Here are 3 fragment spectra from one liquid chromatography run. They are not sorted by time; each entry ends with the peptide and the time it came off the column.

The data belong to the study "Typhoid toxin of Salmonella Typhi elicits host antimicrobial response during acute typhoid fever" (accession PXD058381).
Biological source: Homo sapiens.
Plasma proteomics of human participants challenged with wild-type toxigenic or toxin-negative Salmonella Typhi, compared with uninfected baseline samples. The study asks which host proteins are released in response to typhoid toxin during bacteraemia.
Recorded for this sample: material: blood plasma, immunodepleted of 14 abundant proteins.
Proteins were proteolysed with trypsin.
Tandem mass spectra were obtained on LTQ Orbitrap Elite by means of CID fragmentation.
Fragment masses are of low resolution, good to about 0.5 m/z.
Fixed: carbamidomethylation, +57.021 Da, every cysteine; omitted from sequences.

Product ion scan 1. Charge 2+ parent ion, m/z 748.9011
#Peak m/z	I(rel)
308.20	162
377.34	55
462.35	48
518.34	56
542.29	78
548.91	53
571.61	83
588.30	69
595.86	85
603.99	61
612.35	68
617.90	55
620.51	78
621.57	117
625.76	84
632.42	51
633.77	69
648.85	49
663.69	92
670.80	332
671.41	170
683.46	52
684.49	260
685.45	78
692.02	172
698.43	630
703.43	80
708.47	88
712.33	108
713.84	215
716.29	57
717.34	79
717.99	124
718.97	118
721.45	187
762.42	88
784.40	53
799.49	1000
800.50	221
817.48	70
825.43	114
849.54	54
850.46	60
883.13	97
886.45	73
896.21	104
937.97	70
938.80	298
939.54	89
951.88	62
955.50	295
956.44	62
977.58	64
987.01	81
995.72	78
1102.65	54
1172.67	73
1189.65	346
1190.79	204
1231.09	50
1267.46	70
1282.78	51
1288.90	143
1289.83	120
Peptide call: AHVSFK(fo)PTVAQQR
Match probability: 90%
Fragment annotation:
m/z 308.20: b3
m/z 377.34: b4-H2O
m/z 542.29: b5
m/z 684.49: y6-H2O
m/z 698.43: b6
m/z 799.49: y7
m/z 800.50: y7 M+1
m/z 955.50: y8
m/z 956.44: y8 M+1
m/z 977.58: b9-H2O
m/z 1102.65: y9
m/z 1172.67: y10-NH3
m/z 1189.65: y10
m/z 1190.79: y10 M+1
m/z 1288.90: y11
m/z 1289.83: y11 M+1
RT: 30.7 min

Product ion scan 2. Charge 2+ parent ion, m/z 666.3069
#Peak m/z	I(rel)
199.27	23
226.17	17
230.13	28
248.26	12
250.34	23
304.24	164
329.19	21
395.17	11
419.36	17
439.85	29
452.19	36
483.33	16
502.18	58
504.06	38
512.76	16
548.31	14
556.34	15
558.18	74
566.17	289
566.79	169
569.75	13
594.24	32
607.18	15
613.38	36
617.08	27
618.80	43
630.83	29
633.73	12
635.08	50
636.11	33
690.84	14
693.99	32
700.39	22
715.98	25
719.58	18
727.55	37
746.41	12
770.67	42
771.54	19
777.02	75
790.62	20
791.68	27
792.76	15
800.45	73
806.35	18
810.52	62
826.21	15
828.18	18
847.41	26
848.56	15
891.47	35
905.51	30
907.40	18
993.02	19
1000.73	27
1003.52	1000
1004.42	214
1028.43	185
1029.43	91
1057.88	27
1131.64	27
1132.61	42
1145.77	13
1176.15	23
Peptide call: VTKPEDNEDER
Match probability: 99%
Fragment annotation:
m/z 304.24: y2
m/z 329.19: b3
m/z 502.18: y8++
m/z 566.17: y9++
m/z 1003.52: y8
m/z 1004.42: y8 M+1
m/z 1028.43: b9
m/z 1029.43: b9 M+1
m/z 1131.64: y9
RT: 65.7 min

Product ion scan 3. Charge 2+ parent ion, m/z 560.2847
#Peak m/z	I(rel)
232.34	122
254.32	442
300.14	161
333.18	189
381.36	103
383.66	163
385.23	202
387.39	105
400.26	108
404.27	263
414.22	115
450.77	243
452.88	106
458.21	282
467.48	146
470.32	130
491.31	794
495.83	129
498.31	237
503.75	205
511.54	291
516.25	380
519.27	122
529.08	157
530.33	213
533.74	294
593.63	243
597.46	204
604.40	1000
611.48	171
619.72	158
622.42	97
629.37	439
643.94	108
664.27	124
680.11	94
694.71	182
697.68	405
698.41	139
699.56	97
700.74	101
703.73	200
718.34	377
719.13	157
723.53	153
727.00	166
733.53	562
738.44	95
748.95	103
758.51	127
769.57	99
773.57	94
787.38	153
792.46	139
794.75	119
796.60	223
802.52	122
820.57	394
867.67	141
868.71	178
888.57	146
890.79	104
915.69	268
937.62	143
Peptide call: ADLSELSATGR
Match probability: 99%
Fragment annotation:
m/z 232.34: y2
m/z 300.14: b3
m/z 333.18: y3
m/z 404.27: y4
m/z 467.48: y9++
m/z 491.31: y5
m/z 498.31: b5-H2O
m/z 516.25: b5
m/z 604.40: y6
m/z 629.37: b6
m/z 698.41: b7-H2O
m/z 733.53: y7
m/z 787.38: b8
m/z 820.57: y8
m/z 888.57: b9
RT: 40.7 min